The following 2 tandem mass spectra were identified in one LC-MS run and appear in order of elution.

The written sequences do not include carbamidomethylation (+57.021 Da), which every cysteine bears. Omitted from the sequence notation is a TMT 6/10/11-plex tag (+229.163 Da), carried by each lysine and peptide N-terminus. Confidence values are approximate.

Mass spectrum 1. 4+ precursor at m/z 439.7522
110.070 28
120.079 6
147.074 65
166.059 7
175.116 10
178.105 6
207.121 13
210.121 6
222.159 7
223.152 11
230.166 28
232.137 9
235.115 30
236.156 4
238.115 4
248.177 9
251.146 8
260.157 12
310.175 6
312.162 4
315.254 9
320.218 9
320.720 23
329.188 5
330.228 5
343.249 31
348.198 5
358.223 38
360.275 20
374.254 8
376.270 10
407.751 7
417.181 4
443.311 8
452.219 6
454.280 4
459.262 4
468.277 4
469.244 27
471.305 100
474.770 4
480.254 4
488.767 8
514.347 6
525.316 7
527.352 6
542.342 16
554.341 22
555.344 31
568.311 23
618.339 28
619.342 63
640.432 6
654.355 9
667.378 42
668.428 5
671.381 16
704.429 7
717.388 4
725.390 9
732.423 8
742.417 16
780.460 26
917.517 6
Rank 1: LQAEAPHIVVGT(-h2o)PGR, good
Modifications: dehydration on T12; Share of listed intensity explained: 55%; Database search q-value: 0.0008
Interpreted peaks: 175.12: y(1); 232.14: y(2); 329.19: y(3); 469.24: y(5); 568.31: y(6); 667.38: y(7); 780.46: y(8); 917.52: y(9); 459.26: y(9) 2+; 343.25: b(1); 471.31: b(2); 542.34: b(3); 671.38: b(4); 742.42: b(5); 488.77: b(7) 2+; 312.16: y(3)-NH3; 452.22: y(5)-NH3; 454.28: b(2)-NH3; 525.32: b(3)-NH3; 654.36: b(4)-NH3; 725.39: b(5)-NH3; 480.25: b(7)-NH3 2+; 315.25: a(1); 443.31: a(2); 514.35: a(3); 207.12: int(PH-CO); 223.15: int(HI-CO); 235.12: int(PH); 238.12: int(GT(-h2o)P); 251.15: int(HI); 348.20: int(PHI); 110.07: imm H; 230.17: cleaved tag

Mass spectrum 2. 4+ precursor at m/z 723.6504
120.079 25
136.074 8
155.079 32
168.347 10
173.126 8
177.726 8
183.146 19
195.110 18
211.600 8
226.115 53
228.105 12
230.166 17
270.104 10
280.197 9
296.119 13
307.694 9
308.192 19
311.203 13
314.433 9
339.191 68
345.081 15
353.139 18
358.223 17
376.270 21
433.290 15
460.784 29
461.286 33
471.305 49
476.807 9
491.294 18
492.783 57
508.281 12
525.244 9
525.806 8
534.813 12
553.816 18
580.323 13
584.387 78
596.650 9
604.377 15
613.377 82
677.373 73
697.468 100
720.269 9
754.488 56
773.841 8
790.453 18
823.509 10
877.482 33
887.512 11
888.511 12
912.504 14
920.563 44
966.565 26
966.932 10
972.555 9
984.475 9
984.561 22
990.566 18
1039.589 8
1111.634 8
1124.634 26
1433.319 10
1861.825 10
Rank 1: QILLGPN(deam)TGLSGGMPGALPPLPGKM(ox), good
Modifications: deamidation on N7 and oxidation on M25; Share of listed intensity explained: 67%
Interpreted peaks: 580.32: y(3); 677.37: y(4); 339.19: y(4) 2+; 790.45: y(5); 887.51: y(6); 984.56: y(7); 492.78: y(7) 2+; 358.22: b(1); 471.31: b(2); 584.39: b(3); 697.47: b(4); 754.49: b(5); 966.57: b(7); 1124.63: b(9); 613.38: y(4)-CH4SO; 823.51: y(6)-CH4SO; 920.56: y(7)-CH4SO; 460.78: y(7)-CH4SO 2+; 155.08: int(GP); 195.11: int(PP); 226.12: int(PGA); 270.10: int(GPN(deam)); 308.19: int(LPP); 230.17: cleaved tag; 461.29: y(7)-CH4SO 2+ iso1; 888.51: y(6) iso1

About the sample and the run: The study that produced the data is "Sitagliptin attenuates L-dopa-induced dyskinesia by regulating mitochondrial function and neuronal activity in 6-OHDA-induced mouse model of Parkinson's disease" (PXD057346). Origin (species): Mus musculus. Striatal proteins digested on S-Trap with trypsin/LysC, TMT 11-plex labelled, pooled, high-pH reversed-phase fractionated into 24 fractions; nanoLC on C18 with Orbitrap Exploris 240 plus FAIMS Pro (CV -45/-60), HCD MS/MS. Sample conditions: run type: fraction series; material: striatum; mixed conditions: vehicle + L-dopa and sitagliptin + L-dopa; fraction: fraction 01. Digest: trypsin. The measurements used Orbitrap Exploris 240 as the mass spectrometer and HCD for fragmentation.